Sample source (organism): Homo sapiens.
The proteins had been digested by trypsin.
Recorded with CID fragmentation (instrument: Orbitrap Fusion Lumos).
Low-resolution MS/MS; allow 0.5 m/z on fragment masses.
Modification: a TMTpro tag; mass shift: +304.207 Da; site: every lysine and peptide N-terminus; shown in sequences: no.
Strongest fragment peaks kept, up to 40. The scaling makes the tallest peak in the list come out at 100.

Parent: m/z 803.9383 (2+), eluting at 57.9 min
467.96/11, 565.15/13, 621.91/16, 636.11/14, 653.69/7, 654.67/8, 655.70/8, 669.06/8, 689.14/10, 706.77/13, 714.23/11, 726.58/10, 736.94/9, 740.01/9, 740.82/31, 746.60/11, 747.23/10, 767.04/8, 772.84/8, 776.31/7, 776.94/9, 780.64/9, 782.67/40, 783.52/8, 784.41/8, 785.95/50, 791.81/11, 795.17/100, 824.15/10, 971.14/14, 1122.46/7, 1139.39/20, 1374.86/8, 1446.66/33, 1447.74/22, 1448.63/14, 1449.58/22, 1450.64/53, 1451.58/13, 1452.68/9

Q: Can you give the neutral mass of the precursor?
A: The value is 1605.862 Da, the product of (m/z − 1.00728) and 2.

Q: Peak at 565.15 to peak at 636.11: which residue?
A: With a residue mass of 71.04, alanine (A) matches the gap of 70.96.

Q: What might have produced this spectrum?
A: YSNNSTANK - probable

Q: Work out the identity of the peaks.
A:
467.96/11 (b1), 565.15/13 (y2), 621.91/16 (?), 636.11/14 (y3), 653.69/7 (?), 654.67/8 (?), 655.70/8 (?), 669.06/8 (b3), 689.14/10 (?), 706.77/13 (?), 714.23/11 (?), 726.58/10 (?), 736.94/9 (?), 740.01/9 (?), 740.82/31 (?), 746.60/11 (?), 747.23/10 (?), 767.04/8 (?), 772.84/8 (?), 776.31/7 (?), 776.94/9 (?), 780.64/9 (?), 782.67/40 (?), 783.52/8 (?), 784.41/8 (?), 785.95/50 (?), 791.81/11 (?), 795.17/100 (?), 824.15/10 (y5), 971.14/14 (b6), 1122.46/7 (y8-NH3), 1139.39/20 (y8), 1374.86/8 (?), 1446.66/33 (?), 1447.74/22 (?), 1448.63/14 (?), 1449.58/22 (?), 1450.64/53 (?), 1451.58/13 (?), 1452.68/9 (?)

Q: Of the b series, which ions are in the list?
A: b1, b3 and b6.

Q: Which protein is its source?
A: KAT8 regulatory NSL complex subunit 1 (KANSL1, Q7Z3B3), residues 223 to 231.

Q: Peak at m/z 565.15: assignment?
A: m/z 565.15 corresponds to y2, i.e. the last 2 residues (NK), charge 1+.

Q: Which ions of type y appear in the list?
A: y2, y3, y5 and y8.